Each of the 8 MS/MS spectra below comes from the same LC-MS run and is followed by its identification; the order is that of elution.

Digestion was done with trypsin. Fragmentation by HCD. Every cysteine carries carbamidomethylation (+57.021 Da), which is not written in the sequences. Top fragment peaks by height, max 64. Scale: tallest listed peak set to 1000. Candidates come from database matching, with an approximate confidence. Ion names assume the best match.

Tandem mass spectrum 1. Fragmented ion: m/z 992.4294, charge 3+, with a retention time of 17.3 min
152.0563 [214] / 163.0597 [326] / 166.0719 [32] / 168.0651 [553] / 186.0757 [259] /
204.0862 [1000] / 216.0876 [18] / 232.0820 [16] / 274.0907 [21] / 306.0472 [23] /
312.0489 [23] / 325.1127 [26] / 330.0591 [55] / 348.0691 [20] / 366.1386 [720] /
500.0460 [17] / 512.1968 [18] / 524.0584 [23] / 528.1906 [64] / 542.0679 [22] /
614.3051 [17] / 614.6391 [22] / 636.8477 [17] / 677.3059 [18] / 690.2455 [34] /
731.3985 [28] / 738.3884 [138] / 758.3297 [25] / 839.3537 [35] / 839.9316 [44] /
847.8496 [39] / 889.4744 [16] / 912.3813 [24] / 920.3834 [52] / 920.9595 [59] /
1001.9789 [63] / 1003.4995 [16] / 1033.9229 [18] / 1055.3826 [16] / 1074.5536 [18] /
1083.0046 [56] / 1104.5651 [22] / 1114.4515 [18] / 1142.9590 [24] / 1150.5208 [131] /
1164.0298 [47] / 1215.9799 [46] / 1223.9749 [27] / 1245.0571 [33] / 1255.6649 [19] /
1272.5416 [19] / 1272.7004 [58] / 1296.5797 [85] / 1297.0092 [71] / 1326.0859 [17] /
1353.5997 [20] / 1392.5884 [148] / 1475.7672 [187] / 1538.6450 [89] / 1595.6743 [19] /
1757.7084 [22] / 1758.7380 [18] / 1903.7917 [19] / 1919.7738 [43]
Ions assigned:
ion	m/z
y7	731.3985
y9	889.4744
y10	1003.4995
y11	1074.5536
ox HexNAc-2H2O	168.0651
ox HexNAc-H2O	186.0757
ox HexNAc	204.0862
ox HexHexNAc	366.1386
ox Hex2HexNAc	528.1906
Y3 3+	614.3051
Y0 2+	636.8477
Y1 2+	738.3884
Y2 2+	839.9316
Y3 2+	920.9595
Y4 2+	1001.9789
Y5 2+	1083.0046
Y0	1272.7004
Y1	1475.7672
Y3 3+ M+1	614.6391
First choice: VVANGTGTQGQLK with an N-glycan of about 1703 Da, composition not settled
Certainty: 0.90
Alternatives: none close

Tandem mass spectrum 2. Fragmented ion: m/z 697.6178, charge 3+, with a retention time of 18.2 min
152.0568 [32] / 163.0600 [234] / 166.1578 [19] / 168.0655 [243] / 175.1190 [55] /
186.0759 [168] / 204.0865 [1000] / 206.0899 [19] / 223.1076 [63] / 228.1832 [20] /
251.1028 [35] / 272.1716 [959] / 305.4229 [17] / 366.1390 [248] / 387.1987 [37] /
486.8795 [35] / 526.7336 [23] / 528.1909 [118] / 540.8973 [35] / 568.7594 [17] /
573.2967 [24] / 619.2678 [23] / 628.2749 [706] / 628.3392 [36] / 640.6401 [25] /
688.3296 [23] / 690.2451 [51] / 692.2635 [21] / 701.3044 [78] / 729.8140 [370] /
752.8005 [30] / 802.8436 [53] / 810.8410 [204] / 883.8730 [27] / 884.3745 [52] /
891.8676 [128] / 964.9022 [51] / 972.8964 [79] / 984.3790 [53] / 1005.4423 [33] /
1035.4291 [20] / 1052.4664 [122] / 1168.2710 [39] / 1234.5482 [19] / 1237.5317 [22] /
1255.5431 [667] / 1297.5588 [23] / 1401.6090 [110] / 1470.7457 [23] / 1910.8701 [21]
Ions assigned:
ion	m/z
y1	175.1190
y2	272.1716
y3	387.1987
y5	573.2967
y6	688.3296
b2	251.1028
a2	223.1076
ox HexNAc-2H2O	168.0655
ox HexNAc-H2O	186.0759
ox HexNAc	204.0865
ox HexHexNAc	366.1390
Y2 3+	486.8795
Y0 2+	526.7336
ox Hex2HexNAc	528.1909
Y3 3+	540.8973
Y1 2+	628.2749
Y1+Fuc 2+	701.3044
Y2 2+	729.8140
Y2+Fuc 2+	802.8436
Y3 2+	810.8410
Y4 2+	891.8676
Y5 2+	972.8964
Y0	1052.4664
Y1	1255.5431
Y1+Fuc	1401.6090
First choice: SYN[+1038.3751]DSVDPR
Certainty: 0.90
Alternatives: none close
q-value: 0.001

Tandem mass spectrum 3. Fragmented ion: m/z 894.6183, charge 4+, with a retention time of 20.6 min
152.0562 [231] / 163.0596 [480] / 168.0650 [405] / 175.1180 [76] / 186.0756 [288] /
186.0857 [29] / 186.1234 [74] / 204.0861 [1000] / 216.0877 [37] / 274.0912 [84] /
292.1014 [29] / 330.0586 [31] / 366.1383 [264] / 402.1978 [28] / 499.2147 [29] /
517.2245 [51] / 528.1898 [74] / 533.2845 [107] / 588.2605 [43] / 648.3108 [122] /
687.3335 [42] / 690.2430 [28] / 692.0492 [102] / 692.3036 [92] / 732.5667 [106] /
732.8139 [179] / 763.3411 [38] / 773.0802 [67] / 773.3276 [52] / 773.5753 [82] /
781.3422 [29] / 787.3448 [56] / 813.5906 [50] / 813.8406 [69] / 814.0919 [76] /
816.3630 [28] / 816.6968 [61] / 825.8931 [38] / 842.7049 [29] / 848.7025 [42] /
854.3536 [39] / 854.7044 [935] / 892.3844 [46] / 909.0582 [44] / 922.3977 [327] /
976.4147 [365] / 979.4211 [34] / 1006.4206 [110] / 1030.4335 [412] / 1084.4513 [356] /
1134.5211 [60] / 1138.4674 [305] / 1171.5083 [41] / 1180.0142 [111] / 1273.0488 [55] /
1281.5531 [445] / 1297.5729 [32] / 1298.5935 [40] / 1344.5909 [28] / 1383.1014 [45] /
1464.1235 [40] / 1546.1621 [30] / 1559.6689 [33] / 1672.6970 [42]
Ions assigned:
ion	m/z
y1	175.1180
y4	533.2845
y5	648.3108
y6	763.3411
y7	892.3844
y8	1006.4206
y9	1134.5211
y10	1297.5729
y13	1672.6970
y16 2+	979.4211
b4	402.1978
b5	517.2245
b6	588.2605
b7	687.3335
b5-H2O	499.2147
b19-NH3 2+	1084.4513
ox HexNAc-2H2O	168.0650
ox HexNAc-H2O	186.0756
ox HexNAc	204.0861
ox HexHexNAc	366.1383
ox Hex2HexNAc	528.1898
Y2 4+	692.0492
Y3 4+	732.5667
Y4 4+	773.0802
Y5 4+	813.5906
Y1 3+	854.7044
Y2 3+	922.3977
Y3 3+	976.4147
Y4 3+	1030.4335
Y0 2+	1180.0142
Y1 2+	1281.5531
Y2 2+	1383.1014
Y3 2+	1464.1235
internal-GK	186.1234
Y2 4+ M+1	692.3036
Y3 4+ M+1	732.8139
Y4 4+ M+1	773.3276
Y4 4+ M+2	773.5753
Y5 4+ M+1	813.8406
Y5 4+ M+2	814.0919
First choice: DTGKDAVNCTYKNEDDCVVR, glycosylated (about 1216 Da of glycan, composition uncertain)
Certainty: 0.90
Alternatives: none close

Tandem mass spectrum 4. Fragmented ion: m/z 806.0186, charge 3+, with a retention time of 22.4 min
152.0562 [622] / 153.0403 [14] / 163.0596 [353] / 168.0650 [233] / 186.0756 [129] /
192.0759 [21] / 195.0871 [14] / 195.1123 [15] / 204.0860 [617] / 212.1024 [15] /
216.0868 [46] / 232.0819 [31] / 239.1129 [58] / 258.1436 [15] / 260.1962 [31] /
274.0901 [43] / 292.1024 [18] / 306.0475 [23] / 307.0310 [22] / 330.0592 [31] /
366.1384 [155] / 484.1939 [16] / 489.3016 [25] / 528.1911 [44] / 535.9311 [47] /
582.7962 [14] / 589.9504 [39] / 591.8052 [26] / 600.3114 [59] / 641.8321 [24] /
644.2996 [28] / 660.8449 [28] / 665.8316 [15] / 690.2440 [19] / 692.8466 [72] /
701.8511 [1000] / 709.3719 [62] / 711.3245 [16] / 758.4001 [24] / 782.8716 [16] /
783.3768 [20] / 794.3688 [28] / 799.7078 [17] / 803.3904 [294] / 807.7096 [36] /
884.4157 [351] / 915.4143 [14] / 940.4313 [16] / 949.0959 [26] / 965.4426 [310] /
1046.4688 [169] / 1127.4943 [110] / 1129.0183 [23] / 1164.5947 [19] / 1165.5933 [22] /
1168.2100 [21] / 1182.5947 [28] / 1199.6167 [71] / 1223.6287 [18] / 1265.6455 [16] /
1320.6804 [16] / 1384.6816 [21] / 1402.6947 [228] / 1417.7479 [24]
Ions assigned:
ion	m/z
y2	260.1962
y4	489.3016
b2	239.1129
b4	484.1939
b6	711.3245
b8	940.4313
b7-H2O	794.3688
ox HexNAc-2H2O	168.0650
ox HexNAc-H2O	186.0756
ox HexNAc	204.0860
ox HexHexNAc	366.1384
ox Hex2HexNAc	528.1911
Y2 3+	535.9311
Y3 3+	589.9504
Y0 2+	600.3114
Y1 2+	701.8511
Y2 2+	803.3904
Y3 2+	884.4157
Y4 2+	965.4426
Y5 2+	1046.4688
Y0	1199.6167
Y1	1402.6947
First choice: HTNMNLTQLK carrying about 1216 Da of N-glycan of unsettled composition
Certainty: 0.90
Alternatives: none close

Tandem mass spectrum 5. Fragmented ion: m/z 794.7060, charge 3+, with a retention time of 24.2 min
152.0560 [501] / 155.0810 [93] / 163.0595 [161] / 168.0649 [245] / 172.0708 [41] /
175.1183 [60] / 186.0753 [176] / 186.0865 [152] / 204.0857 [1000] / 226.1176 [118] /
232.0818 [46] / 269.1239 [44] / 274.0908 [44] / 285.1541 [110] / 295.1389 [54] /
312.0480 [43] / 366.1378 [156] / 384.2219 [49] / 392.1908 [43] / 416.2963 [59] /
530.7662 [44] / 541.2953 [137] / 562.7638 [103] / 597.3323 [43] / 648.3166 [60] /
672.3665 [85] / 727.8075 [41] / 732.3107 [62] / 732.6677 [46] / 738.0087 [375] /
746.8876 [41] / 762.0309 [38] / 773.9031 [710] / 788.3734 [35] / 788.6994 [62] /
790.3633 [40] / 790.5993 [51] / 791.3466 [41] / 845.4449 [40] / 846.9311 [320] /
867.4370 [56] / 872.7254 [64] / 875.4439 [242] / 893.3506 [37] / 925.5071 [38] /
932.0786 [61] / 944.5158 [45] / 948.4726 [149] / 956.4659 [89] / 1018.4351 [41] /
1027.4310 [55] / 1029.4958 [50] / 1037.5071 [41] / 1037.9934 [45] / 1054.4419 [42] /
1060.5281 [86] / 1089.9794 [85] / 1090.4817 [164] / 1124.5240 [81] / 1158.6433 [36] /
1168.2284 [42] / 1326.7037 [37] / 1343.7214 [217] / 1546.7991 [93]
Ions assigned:
ion	m/z
y1	175.1183
y3	416.2963
y7	845.4449
y8	944.5158
y10	1158.6433
b2	186.0865
b3-H2O	269.1239
ox HexNAc-2H2O	168.0649
ox HexNAc-H2O	186.0753
ox HexNAc	204.0857
ox HexHexNAc	366.1378
Y0 2+	672.3665
Y1 2+	773.9031
Y1+Fuc 2+	846.9311
Y2 2+	875.4439
Y2+Fuc 2+	948.4726
Y3 2+	956.4659
Y0	1343.7214
Y1	1546.7991
First choice: NATLVNEADKLR plus an N-glycan near 1038 Da; its composition is open
Certainty: 0.90
Alternatives: none close

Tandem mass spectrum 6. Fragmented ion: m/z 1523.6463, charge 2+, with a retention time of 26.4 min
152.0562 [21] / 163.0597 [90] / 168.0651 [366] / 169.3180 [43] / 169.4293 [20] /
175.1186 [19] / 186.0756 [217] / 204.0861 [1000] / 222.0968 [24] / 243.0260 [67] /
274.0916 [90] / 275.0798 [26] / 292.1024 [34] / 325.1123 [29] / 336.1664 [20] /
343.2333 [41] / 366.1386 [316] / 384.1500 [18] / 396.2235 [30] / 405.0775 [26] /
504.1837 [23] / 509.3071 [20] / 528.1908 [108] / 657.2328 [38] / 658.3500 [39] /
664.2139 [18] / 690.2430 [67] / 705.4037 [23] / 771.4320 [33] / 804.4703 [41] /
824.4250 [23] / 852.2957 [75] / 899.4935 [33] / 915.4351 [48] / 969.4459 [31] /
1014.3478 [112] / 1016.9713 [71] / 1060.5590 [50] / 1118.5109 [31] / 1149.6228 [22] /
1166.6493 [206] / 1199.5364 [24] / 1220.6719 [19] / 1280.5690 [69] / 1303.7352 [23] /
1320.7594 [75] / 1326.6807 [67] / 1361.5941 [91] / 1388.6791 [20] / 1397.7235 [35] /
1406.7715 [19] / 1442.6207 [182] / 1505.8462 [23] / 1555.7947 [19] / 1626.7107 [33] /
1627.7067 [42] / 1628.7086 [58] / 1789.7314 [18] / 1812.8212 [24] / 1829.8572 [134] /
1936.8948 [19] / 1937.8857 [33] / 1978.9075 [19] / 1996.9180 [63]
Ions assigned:
ion	m/z
y3	343.2333
y6	658.3500
y7	771.4320
y8	899.4935
y11	1166.6493
y12	1326.6807
y13	1397.7235
y15	1555.7947
b2	275.0798
b5	504.1837
b6	664.2139
y11-NH3	1149.6228
ox HexNAc-2H2O	168.0651
ox HexNAc-H2O	186.0756
ox HexNAc	204.0861
ox HexHexNAc	366.1386
ox Hex2HexNAc	528.1908
Y0 2+	915.4351
Y1 2+	1016.9713
Y2 2+	1118.5109
Y3 2+	1199.5364
Y4 2+	1280.5690
Y5 2+	1361.5941
Y0	1829.8572
internal-PGLQ	396.2235
internal-PGLQL	509.3071
First choice: NCSAACPGLQLSNNPVK, glycosylated (about 1216 Da of glycan, composition uncertain)
Certainty: 0.90
Alternatives: none close

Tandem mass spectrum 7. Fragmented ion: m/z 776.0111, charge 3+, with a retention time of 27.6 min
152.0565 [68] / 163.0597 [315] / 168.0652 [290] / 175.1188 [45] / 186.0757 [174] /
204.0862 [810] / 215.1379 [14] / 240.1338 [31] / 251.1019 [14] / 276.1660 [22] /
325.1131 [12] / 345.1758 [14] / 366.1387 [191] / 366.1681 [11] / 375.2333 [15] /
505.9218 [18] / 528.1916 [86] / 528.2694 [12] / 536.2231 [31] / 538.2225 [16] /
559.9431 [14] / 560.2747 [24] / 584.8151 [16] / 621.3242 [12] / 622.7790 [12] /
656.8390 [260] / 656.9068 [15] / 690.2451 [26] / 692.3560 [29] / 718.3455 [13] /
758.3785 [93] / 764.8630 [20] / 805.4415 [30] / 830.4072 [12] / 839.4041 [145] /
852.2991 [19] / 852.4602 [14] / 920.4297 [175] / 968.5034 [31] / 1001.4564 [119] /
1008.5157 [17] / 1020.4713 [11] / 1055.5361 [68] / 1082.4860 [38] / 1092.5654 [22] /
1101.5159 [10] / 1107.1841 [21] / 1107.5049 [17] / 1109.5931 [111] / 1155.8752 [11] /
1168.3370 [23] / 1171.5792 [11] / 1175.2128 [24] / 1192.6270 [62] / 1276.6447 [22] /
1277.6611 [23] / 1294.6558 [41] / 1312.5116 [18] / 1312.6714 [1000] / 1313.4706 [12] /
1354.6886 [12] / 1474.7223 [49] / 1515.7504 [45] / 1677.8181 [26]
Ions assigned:
ion	m/z
y1	175.1188
y2	276.1660
y3	375.2333
y7	852.4602
b4	345.1758
b6	621.3242
b3-H2O	240.1338
b7-NH3	718.3455
ox HexNAc-2H2O	168.0652
ox HexNAc-H2O	186.0757
ox HexNAc	204.0862
ox HexHexNAc	366.1387
Y2 3+	505.9218
ox Hex2HexNAc	528.1916
Y3 3+	559.9431
Y1 2+	656.8390
Y2 2+	758.3785
Y3 2+	839.4041
Y4 2+	920.4297
Y5 2+	1001.4564
Y0	1109.5931
Y1	1312.6714
Y2	1515.7504
Y3	1677.8181
internal-SY	251.1019
Y3 3+ M+1	560.2747
First choice: GSLSYLN[+1216.4229]VTR
Certainty: 0.90
Alternatives: none close
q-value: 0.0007

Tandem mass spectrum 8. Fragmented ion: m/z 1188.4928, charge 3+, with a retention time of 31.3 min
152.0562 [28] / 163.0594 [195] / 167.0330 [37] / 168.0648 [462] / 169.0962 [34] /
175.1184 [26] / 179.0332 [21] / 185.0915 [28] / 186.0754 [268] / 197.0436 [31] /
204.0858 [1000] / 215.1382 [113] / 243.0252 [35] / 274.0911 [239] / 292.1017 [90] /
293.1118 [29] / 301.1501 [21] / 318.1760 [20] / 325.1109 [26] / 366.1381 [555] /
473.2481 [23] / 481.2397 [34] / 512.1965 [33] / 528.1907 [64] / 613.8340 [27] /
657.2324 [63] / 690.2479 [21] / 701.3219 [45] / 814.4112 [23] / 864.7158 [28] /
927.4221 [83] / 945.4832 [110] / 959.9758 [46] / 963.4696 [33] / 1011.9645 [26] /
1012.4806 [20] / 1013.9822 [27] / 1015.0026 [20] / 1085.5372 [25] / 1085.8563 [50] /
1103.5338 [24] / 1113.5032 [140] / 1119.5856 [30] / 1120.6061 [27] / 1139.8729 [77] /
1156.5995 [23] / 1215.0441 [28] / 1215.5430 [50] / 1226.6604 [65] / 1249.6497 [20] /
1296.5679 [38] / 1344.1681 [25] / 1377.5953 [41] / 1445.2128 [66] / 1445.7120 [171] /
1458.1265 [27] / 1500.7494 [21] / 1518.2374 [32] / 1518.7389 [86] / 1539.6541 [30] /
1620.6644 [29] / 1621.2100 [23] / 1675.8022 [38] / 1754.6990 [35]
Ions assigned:
ion	m/z
y3	318.1760
y4	481.2397
y6	701.3219
y7	814.4112
y10	1103.5338
b2	293.1118
y3-NH3	301.1501
y11-NH3	1215.5430
ox HexNAc-2H2O	168.0648
ox HexNAc-H2O	186.0754
ox HexNAc	204.0858
ox HexHexNAc	366.1381
ox Hex2HexNAc	528.1907
Y0 2+	1011.9645
Y1 2+	1113.5032
Y2 2+	1215.0441
Y5 2+	1458.1265
internal-TL	215.1382
First choice: YEIDVGNESTTLGYYNGK, glycosylated (about 1541 Da of glycan, composition uncertain)
Certainty: 0.90
Alternatives: none close